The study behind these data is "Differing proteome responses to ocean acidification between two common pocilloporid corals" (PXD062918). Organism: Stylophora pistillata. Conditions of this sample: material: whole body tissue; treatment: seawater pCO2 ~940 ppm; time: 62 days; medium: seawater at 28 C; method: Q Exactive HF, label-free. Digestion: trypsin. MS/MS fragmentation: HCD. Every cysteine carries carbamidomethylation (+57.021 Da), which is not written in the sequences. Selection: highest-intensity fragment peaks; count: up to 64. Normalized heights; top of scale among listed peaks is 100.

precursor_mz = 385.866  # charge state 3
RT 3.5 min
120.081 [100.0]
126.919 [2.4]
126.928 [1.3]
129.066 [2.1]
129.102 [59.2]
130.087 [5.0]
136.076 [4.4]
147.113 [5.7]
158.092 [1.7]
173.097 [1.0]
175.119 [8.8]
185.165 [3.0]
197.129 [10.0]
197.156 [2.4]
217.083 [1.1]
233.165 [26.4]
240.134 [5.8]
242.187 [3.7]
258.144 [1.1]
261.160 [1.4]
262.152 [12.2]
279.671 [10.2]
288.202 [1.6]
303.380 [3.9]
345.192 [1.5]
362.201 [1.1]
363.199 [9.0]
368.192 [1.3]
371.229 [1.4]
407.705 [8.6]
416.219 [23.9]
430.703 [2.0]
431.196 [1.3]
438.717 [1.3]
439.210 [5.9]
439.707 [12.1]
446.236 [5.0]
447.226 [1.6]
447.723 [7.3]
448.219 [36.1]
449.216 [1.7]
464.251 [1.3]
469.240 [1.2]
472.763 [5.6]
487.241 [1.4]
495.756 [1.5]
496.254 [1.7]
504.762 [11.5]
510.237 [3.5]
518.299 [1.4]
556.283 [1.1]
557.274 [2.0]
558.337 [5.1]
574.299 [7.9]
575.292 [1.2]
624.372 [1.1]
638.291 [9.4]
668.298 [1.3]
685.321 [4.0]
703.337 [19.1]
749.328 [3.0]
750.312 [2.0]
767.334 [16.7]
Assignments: {"175.12": "y1 +R", "262.15": "y2 +S", "363.20": "y3 +T", "510.24": "y4 +M[Oxidation]", "638.29": "y5 +Q", "767.33": "y6 +E", "448.22": "y7 2+ +K", "504.76": "y8 2+ +I", "261.16": "b2 +FI", "518.30": "b4 +KE", "447.72": "b7 2+ +QM[Oxidation]T", "158.09": "y1-NH3", "345.19": "y3-H2O", "173.10": "y3-H2O 2+", "446.24": "y4-CH4SO", "574.30": "y5-CH4SO", "703.34": "y6-CH4SO", "749.33": "y6-H2O", "750.31": "y6-NH3", "416.22": "y7-CH4SO 2+", "439.71": "y7-NH3 2+", "472.76": "y8-CH4SO 2+", "495.76": "y8-H2O 2+", "496.25": "y8-NH3 2+", "438.72": "b7-H2O 2+", "439.21": "b7-NH3 2+", "233.17": "a2", "240.13": "internal KE-H2O", "242.19": "internal IK", "258.14": "internal KE", "371.23": "internal IKE", "120.08": "F immonium"}
Peptide candidates:
#1 FIKEQM[Oxidation]TSR, 99%
Modified residues: oxidation on M6
Molecular formula: C49H82N14O16S
Source protein: Endoplasmic reticulum resident protein 44 (Erp44, A0A2B4S150)
Measured neutral mass: 1154.576 Da
Order not fixed by the main ion series: none